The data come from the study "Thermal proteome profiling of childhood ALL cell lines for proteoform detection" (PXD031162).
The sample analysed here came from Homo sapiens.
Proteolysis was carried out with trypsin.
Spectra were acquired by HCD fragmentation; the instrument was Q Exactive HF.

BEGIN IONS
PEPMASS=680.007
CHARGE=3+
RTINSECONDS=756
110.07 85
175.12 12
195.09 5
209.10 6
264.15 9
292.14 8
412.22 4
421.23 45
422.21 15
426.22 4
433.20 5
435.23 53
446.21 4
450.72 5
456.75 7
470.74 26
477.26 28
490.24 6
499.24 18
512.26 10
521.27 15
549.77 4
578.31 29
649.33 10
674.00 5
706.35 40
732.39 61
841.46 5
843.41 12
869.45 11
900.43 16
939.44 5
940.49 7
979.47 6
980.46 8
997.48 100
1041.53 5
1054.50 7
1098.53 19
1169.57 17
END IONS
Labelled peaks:
ion	m/z
immonium H	110.07
y1+	175.12
internal GH	195.09
internal HA	209.10
internal PGH	292.14
y9++	422.21
b6-H2O++	426.22
b6++	435.23
y10++	450.72
b7++	470.74
b2+	477.26
y11-H2O++	490.24
y11++	499.24
b8-H2O++	512.26
y5+	521.27
y12++	549.77
b3+	578.31
y7+	649.33
precursor-H2O+++	674.00
y8+	706.35
b5+	732.39
y9+	843.41
b6+	869.45
y10+	900.43
b7+	940.49
y11-H2O+	979.47
y11-NH3+	980.46
y11+	997.48
b8+	1041.53
y12+	1098.53
y13+	1169.57
Putative peptide: [TMTpro]-GDTPGHATPGHGGATSSAR (0.99)
Mods: a TMTpro tag on the N-terminus
Monoisotopic mass: 2036.9949 Da
Explained intensity: 88%
Taxon: Homo sapiens
Measured neutral mass: 2036.999 Da
Order taken from the database: G1-D2, P4-G5, G13-A14, T15-A18